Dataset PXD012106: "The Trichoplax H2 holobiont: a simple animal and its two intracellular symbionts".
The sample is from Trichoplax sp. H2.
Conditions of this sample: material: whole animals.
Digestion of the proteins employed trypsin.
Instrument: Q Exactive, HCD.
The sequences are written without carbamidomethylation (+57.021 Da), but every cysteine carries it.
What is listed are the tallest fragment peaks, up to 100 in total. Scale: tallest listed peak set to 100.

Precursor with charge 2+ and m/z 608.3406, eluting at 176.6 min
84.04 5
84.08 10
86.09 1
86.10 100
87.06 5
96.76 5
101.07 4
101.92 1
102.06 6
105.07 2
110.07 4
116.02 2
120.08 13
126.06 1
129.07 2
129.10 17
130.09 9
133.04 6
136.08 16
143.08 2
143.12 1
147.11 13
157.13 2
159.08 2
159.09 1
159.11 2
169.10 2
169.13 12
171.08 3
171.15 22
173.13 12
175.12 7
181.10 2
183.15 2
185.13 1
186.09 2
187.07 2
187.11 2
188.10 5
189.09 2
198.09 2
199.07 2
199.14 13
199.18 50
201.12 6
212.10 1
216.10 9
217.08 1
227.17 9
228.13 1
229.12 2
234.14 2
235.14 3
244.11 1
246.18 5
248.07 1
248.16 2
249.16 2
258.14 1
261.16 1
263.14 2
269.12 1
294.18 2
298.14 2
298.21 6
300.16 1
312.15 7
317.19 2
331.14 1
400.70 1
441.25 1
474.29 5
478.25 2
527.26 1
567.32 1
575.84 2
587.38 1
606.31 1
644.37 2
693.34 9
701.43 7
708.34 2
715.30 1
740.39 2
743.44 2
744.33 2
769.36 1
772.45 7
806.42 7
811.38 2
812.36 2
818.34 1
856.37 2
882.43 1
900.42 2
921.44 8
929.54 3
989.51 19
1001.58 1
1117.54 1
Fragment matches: 147.11 -> y(1) +K | 246.18 -> y(2) +V | 474.29 -> y(4) +DI | 587.38 -> y(5) +I | 772.45 -> y(7) +GQ | 989.51 -> y(9) +GC | 227.17 -> b(2) +LI | 129.10 -> y(1)-H2O | 130.09 -> y(1)-NH3 | 199.18 -> a(2) | 186.09 -> int. GQ | 201.12 -> int. ID-CO | 229.12 -> int. ID | 331.14 -> int. IGC | 84.04 -> imm(Q-NH3) | 84.08 -> imm(K-NH3) | 86.10 -> imm(L/I) | 101.07 -> imm(Q) | 133.04 -> imm(C(cam))
Assignment: LIGCGQIDIVK (secure, 99%)
Mods: only the fixed ones; Calculated monoisotopic mass: 1214.6693 Da; Intensity explained: 49%; Cleavages seen: 6 of 10; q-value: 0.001; Measured neutral mass: 1214.667 Da; Order taken from the database: G3-C4, G5-Q6, D8-I9
Further peaks fit a co-eluting peptide: VVVYSCPVDISQTETK (3+), giving 199.14 -> b(2) | 248.16 -> y(2) | 298.21 -> b(3) | 478.25 -> y(4) | 606.31 -> y(5) | 693.34 -> y(6) | 708.34 -> b(6) | 806.42 -> y(7)